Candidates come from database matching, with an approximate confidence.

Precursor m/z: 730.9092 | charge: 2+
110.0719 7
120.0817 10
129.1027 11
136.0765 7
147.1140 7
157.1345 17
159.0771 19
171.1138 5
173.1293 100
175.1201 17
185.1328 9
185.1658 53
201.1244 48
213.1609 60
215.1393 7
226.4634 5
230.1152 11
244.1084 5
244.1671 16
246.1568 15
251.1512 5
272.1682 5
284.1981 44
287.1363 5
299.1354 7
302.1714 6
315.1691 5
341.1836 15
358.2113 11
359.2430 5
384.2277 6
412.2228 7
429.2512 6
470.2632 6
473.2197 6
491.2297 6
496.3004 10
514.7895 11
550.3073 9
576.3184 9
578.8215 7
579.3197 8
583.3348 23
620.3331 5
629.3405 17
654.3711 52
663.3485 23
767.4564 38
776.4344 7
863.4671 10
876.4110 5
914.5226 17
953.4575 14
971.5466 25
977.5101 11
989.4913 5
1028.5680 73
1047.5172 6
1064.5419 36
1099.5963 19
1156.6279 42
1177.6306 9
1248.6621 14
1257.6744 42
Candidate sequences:
- LVAISNSISFANPK	99%
Modified residues: none
Monoisotopic mass: 1459.8035 Da
Error: +0.3 ppm
Share of listed intensity explained: 33%
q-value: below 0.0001
Order taken from the database: L1-V2
Explained peaks: y1 at 147.1140 | y2 at 244.1671 | y3 at 358.2113 | y4 at 429.2512 | y5 at 576.3184 | y6 at 663.3485 | y7 at 776.4344 | y8 at 863.4671 | y9 at 977.5101 | y10 at 1064.5419 | y11 at 1177.6306 | y12 at 1248.6621 | b2 at 213.1609 | b3 at 284.1981 | y1-H2O at 129.1027 | y3-NH3 at 341.1836 | y4-NH3 at 412.2228 | y10-NH3 at 1047.5172 | a2 at 185.1658 | int. ISN at 315.1691 | Imm-F at 120.0817

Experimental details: Proteins were subjected to digestion with trypsin. Ions fragmented via HCD.